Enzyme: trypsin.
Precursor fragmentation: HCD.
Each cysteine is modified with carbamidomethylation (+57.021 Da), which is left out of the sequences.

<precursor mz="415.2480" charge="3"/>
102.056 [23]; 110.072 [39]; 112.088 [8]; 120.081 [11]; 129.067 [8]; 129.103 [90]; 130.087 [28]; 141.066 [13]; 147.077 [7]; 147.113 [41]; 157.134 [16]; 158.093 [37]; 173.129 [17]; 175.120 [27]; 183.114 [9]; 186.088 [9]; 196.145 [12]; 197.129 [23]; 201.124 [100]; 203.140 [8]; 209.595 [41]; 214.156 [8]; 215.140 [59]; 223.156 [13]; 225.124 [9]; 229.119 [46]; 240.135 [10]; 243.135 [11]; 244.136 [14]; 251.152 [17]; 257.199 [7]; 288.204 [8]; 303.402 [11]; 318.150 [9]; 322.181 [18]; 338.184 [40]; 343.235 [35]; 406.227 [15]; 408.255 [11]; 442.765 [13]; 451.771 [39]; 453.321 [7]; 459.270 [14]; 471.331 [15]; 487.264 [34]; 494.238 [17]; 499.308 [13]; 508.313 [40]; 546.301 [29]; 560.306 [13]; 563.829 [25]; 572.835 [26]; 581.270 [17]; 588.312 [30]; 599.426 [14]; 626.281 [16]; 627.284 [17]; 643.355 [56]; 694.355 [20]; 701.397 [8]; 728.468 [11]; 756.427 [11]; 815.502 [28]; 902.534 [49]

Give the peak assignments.
y1 +K: 147.113
y3 +PV: 343.235
y4 +K: 471.331
y5 +K: 599.426
y6 +E: 728.468
y7 +S: 815.502
y7++: 408.255
y8 +S: 902.534
y8++: 451.771
y9++ +I: 508.313
y10++ +E: 572.835
b2 +VE: 229.119
y1-H2O: 129.103
y1-NH3: 130.087
y4-H2O: 453.321
y8-H2O++: 442.765
y9-H2O++: 499.308
y10-H2O++: 563.829
a2: 201.124
imm E: 102.056

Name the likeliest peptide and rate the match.
VEISSEKKPVK
Estimated probability: 0.99
Next best: -

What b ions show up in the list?
b2.

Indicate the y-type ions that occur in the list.
y1, y3, y4, y5, y6, y7, y8, y9 and y10.